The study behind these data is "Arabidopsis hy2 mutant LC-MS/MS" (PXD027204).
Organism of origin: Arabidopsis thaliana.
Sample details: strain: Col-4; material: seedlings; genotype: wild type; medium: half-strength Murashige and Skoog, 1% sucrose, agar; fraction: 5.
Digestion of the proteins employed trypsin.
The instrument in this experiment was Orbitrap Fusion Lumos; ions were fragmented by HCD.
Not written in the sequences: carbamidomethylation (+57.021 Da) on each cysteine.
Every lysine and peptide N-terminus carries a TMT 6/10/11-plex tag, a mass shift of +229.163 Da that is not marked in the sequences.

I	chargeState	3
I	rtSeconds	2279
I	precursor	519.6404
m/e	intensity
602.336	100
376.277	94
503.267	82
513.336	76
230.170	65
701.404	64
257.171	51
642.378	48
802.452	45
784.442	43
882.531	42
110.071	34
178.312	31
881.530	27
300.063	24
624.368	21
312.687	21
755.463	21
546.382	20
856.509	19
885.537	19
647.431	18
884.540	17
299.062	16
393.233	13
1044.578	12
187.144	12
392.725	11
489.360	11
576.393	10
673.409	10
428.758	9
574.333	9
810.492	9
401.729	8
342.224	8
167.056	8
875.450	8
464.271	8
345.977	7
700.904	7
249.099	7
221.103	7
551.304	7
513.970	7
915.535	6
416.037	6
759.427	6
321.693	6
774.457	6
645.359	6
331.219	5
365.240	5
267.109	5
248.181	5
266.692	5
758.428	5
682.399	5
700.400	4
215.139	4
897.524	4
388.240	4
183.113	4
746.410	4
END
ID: TGDVVTIEHK
Estimated probability: 99%
Other contenders: n/a
Mods: only the fixed ones
Theoretical neutral mass: 1555.8976 Da
Intensity explained: 69%
Backbone bonds with an ion: 9 of 9
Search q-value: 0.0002
Observed mass: 1555.899 Da
Order not fixed by the main ion series: none
Ions assigned:
376.277,y1
513.336,y2
257.171,y2^2
642.378,y3
321.693,y3^2
755.463,y4
856.509,y5
428.758,y5^2
331.219,b1
388.240,b2
503.267,b3
602.336,b4
701.404,b5
802.452,b6
915.535,b7
1044.578,b8
624.368,y3-H2O
312.687,y3-H2O^2
784.442,b6-H2O
897.524,b7-H2O
673.409,a5
774.457,a6
513.970,p-NH3^3
187.144,internal TI-CO
215.139,internal TI
249.099,internal EH-H2O
267.109,internal EH
110.071,imm. H
230.170,intact tag